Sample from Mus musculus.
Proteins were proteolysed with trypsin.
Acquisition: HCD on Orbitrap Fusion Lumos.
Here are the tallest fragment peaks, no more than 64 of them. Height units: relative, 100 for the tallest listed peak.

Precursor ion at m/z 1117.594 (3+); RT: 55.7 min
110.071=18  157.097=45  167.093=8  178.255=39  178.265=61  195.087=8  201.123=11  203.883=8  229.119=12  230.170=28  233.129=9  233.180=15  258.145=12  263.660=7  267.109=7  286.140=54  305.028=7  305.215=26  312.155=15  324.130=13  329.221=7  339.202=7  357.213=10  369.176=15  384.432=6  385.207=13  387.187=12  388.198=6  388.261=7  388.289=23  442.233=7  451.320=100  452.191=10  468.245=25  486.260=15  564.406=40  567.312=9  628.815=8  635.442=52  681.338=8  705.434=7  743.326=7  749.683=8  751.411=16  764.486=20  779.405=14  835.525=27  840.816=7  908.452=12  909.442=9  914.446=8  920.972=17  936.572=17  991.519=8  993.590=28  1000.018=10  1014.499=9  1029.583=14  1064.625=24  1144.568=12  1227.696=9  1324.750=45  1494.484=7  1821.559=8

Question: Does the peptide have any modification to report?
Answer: Yes, a TMTpro tag on K15 and a TMTpro tag on K26.

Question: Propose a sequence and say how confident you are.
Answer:
1) GVEVTVGHEQEEGGK[TMTpro]WPYAGTAEAIK[TMTpro] (99%)

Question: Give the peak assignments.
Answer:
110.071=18 [immonium H]  157.097=45 [b2]  167.093=8 [internal GH-CO]  178.255=39 [unknown]  178.265=61 [unknown]  195.087=8 [internal GH]  201.123=11 [internal VT]  203.883=8 [unknown]  229.119=12 [internal VE]  230.170=28 [unknown]  233.129=9 [unknown]  233.180=15 [unknown]  258.145=12 [a3]  263.660=7 [unknown]  267.109=7 [internal HE]  286.140=54 [b3]  305.028=7 [unknown]  305.215=26 [cleaved tag]  312.155=15 [unknown]  324.130=13 [internal GHE]  329.221=7 [unknown]  339.202=7 [unknown]  357.213=10 [a4]  369.176=15 [unknown]  384.432=6 [unknown]  385.207=13 [b4]  387.187=12 [unknown]  388.198=6 [unknown]  388.261=7 [unknown]  388.289=23 [unknown]  442.233=7 [unknown]  451.320=100 [y1]  452.191=10 [internal GHEQ]  468.245=25 [b5-H2O]  486.260=15 [b5]  564.406=40 [y2]  567.312=9 [b6-H2O]  628.815=8 [unknown]  635.442=52 [y3]  681.338=8 [unknown]  705.434=7 [unknown]  743.326=7 [unknown]  749.683=8 [unknown]  751.411=16 [a8]  764.486=20 [y4]  779.405=14 [b8]  835.525=27 [y5]  840.816=7 [unknown]  908.452=12 [b9]  909.442=9 [unknown]  914.446=8 [unknown]  920.972=17 [b15²⁺]  936.572=17 [y6]  991.519=8 [unknown]  993.590=28 [y7]  1000.018=10 [unknown]  1014.499=9 [unknown]  1029.583=14 [unknown]  1064.625=24 [y8]  1144.568=12 [unknown]  1227.696=9 [y9]  1324.750=45 [y10]  1494.484=7 [unknown]  1821.559=8 [unknown]

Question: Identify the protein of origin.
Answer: Glutamine amidotransferase-like class 1 domain-containing protein 3, mitochondrial (Gatd3, Q9D172), residues 187 to 212 (other genes whose proteins hold it: 1).